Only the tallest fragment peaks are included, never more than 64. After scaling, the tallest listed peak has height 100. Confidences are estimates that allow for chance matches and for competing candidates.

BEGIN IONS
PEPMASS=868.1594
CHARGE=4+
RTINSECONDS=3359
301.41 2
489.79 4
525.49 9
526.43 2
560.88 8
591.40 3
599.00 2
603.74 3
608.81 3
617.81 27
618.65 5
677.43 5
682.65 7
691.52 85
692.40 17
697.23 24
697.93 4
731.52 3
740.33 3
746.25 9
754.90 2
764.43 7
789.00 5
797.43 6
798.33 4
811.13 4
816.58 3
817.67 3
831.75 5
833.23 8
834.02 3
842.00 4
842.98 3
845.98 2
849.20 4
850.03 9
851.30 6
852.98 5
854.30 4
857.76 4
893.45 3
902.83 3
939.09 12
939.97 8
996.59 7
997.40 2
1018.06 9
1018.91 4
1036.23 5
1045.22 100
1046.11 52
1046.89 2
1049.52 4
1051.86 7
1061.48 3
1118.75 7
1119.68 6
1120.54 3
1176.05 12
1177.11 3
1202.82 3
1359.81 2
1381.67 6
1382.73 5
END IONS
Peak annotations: 1045.22 y18^2+ | 691.52 b12^2+ | 617.81 b11^2+ | 697.23 y18^3+ | 939.09 b17^2+ or y16^2+ | 746.25 y19^3+ | 525.49 b9^2+ | 560.88 b10^2+ | 1118.75 y19^2+ | 996.59 y17^2+ | 764.43 y6 | 1381.67 b12 | 1382.73 b12 isotope | 489.79 b8^2+ | 1049.52 b9 | 893.45 y7
Matches: {"TVHHMQDEAANFPDPADRASQEEEFSLELR": "99%"}
PTMs: none; Formula: C147H221N43O53S; Error: +12.8 ppm; Intensity explained: 54%; Cleavages seen: 8 of 29; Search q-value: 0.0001

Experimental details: Recorded for this sample: organism: Azotobacter chroococcum; strain: NCIMB 8003; material: cells. Digestion enzyme: trypsin. Peptides were fragmented with CID and the spectra were recorded on Orbitrap Fusion. The fragment scans are low resolution (about ±0.5 m/z).